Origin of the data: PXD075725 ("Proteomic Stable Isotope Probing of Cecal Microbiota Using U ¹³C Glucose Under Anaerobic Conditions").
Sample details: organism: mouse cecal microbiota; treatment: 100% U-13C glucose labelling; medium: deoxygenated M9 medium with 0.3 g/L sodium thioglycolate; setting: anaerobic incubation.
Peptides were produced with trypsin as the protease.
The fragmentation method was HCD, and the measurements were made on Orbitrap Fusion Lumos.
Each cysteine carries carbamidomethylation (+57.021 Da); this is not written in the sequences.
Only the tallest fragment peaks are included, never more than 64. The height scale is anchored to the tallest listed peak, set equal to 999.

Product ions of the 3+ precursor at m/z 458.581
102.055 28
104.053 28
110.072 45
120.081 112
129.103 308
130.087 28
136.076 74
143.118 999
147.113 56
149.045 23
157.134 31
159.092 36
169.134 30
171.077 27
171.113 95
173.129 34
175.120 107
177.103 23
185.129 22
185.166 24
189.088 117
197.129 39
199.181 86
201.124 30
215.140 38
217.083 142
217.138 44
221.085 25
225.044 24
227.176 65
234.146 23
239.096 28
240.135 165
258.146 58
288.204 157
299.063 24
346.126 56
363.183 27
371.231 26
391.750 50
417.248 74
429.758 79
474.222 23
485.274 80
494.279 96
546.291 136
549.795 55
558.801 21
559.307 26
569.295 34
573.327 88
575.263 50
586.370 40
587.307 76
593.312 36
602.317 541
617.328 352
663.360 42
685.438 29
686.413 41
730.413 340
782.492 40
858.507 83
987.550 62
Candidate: GISEEKLAEELR
Est. probability: 99%
Modifications: none
Chemical formula: C58H100N16O22
Calculated mass: 1372.7198 Da
Bonds covered: 10 of 11
Explained peaks: imm(E) 102.055; a(2) 143.118; internal-LA-CO 157.134; b(2) 171.113; internal-IS-CO 173.129; y(1) 175.120; internal-LA 185.129; internal-SE-CO 189.088; internal-IS 201.124; internal-SE 217.083; b(3)-H2O 240.135; b(3) 258.146; y(2) 288.204; internal-SEE 346.126; internal-EKL 371.231; y(3) 417.248; y(7) 2+ 429.758; internal-SEEK 474.222; y(8)-H2O 2+ 485.274; y(8) 2+ 494.279; y(4) 546.291; y(9)-H2O 2+ 549.795; y(9) 2+ 558.801; y(9) 2+ isotope 559.307; y(10)-H2O 2+ 593.312; y(10) 2+ 602.317; y(5) 617.328; y(6) 730.413; y(7) 858.507; y(8) 987.550